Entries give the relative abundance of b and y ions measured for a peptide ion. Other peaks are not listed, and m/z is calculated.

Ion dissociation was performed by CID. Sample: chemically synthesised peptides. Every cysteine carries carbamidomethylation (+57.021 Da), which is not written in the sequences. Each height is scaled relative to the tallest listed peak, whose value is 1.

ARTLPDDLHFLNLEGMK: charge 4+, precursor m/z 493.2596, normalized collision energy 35
147.113   0.027 <y1>
221.642   0.050 <b4^2>
228.146   0.033 <b2>
232.612   0.025 <y4^2>
270.169   0.111 <b5^2>
278.153   0.005 <y2>
289.154   0.055 <y5^2>
327.682   0.108 <b6^2>
329.193   0.076 <b3>
335.175   0.438 <y3>
340.514   0.020 <b9^3>
346.176   0.034 <y6^2>
363.523   0.021 <y9^3>
385.196   0.080 <b7^2>
389.537   0.019 <b10^3>
401.218   0.039 <y10^3>
402.718   0.037 <y7^2>
427.231   0.080 <b11^3>
439.560   0.040 <y11^3>
441.738   0.046 <b8^2>
442.277   0.625 <b4>
464.217   0.410 <y4>
465.246   0.478 <b12^3>
476.252   0.190 <y8^2>
477.903   0.023 <y12^3>
502.940   0.094 <b13^3>
510.254   0.894 <y13^3>
510.267   0.894 <b9^2>
545.954   0.204 <b14^3>
547.948   0.029 <y14^3>
577.301   0.152 <y5>
581.631   0.036 <y15^3>
583.801   0.104 <b10^2>
601.324   0.108 <y10^2>
633.665   0.053 <y16^3>
640.343   0.354 <b11^2>
654.357   0.081 <b6>
658.837   0.278 <y11^2>
691.344   0.051 <y6>
697.365   1.000 <b12^2>
716.350   0.320 <y12^2>
753.907   0.445 <b13^2>
764.877   0.600 <y13^2>
769.384   0.028 <b7>
804.428   0.004 <y7>
818.428   0.010 <b14^2>
821.419   0.002 <y14^2>
846.939   0.029 <b15^2>
882.468   0.003 <b8>

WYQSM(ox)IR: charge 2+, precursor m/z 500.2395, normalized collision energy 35
175.119   0.087 <y1>
261.639   0.001 <y4^2>
288.203   0.113 <y2>
325.668   0.022 <y5^2>
350.150   0.305 <b2>
407.200   0.013 <y6^2>
435.238   0.035 <y3>
478.208   0.120 <b3>
522.270   0.331 <y4>
565.241   0.011 <b4>
650.329   1.000 <y5>
712.276   0.044 <b5>
813.392   0.115 <y6>
825.360   0.031 <b6>

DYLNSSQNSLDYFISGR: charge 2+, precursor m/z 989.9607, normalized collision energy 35
279.098   0.025 <b2>
319.172   0.503 <y3>
392.182   0.089 <b3>
432.257   0.542 <y4>
506.225   0.097 <b4>
529.269   0.008 <y9^2>
579.325   1.000 <y5>
586.291   0.006 <y10^2>
593.257   0.166 <b5>
650.320   0.018 <y11^2>
680.289   0.080 <b6>
693.836   0.028 <y12^2>
737.352   0.037 <y13^2>
742.388   0.684 <y6>
794.374   0.166 <y14^2>
808.347   0.160 <b7>
850.916   0.619 <y15^2>
857.415   0.887 <y7>
922.390   0.170 <b8>
932.447   0.071 <y16^2>
970.499   0.297 <y8>
1009.422   0.129 <b9>
1057.531   0.484 <y9>
1122.506   0.252 <b10>
1171.574   0.625 <y10>
1237.533   0.254 <b11>
1299.633   0.305 <y11>
1386.665   0.417 <y12>
1400.596   0.311 <b12>
1473.697   0.375 <y13>
1547.665   0.223 <b13>
1587.740   0.185 <y14>
1660.749   0.381 <b14>
1700.824   0.011 <y15>
1747.781   0.088 <b15>
1804.802   0.014 <b16>
1863.887   0.002 <y16>

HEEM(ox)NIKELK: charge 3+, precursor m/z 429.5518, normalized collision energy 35
147.113   0.091 <y1>
195.123   0.060 <y3^2>
259.171   0.015 <y4^2>
260.197   0.733 <y2>
267.109   0.078 <b2>
272.097   0.026 <b4^2>
315.713   0.023 <y5^2>
329.118   0.033 <b5^2>
372.734   0.044 <y6^2>
385.661   0.020 <b6^2>
389.239   0.053 <y3>
396.151   0.068 <b3>
446.252   0.088 <y7^2>
449.708   0.062 <b7^2>
510.773   0.121 <y8^2>
514.229   1.000 <b8^2>
517.334   0.196 <y4>
543.187   0.065 <b4>
570.771   0.217 <b9^2>
575.295   0.285 <y9^2>
630.419   0.019 <y5>
657.230   0.135 <b5>
744.461   0.014 <y6>
770.314   0.302 <b6>
891.497   0.009 <y7>
898.409   0.044 <b7>
1027.451   0.001 <b8>

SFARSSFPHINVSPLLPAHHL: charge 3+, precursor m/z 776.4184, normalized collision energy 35
235.108   0.023 <b2>
269.161   0.102 <y2>
275.143   0.040 <b5^2>
306.145   0.025 <b3>
344.200   0.021 <y6^2>
392.193   0.033 <b7^2>
406.220   0.046 <y3>
440.719   0.017 <b8^2>
449.269   0.054 <y8^2>
462.246   0.037 <b4>
477.257   0.033 <y4>
509.249   0.505 <b9^2>
542.319   0.013 <y10^2>
549.278   0.035 <b5>
565.791   0.378 <b10^2>
574.310   0.430 <y5>
599.341   0.088 <y11^2>
622.812   0.357 <b11^2>
636.310   0.041 <b6>
655.883   0.101 <y12^2>
672.346   1.000 <b12^2>
687.394   0.343 <y6>
715.862   0.693 <b13^2>
724.412   0.166 <y13^2>
764.389   0.079 <b14^2>
783.378   0.213 <b7>
800.478   0.046 <y7>
820.931   0.235 <b15^2>
877.473   0.575 <b16^2>
880.431   0.081 <b8>
889.989   0.023 <y16^2>
897.531   0.471 <y8>
925.999   0.013 <b17^2>
933.505   0.047 <y17^2>
984.562   0.491 <y9>
1011.555   0.028 <y18^2>
1017.490   0.221 <b9>
1047.074   0.010 <y19^2>
1083.631   0.105 <y10>
1098.577   0.026 <b20^2>
1120.608   0.016 <y20^2>
1130.574   0.040 <b10>
1197.674   0.226 <y11>
1244.617   0.007 <b11>
1310.758   0.064 <y12>
1343.686   0.013 <b12>
1430.718   0.018 <b13>
1447.817   0.008 <y13>
1753.938   0.002 <b16>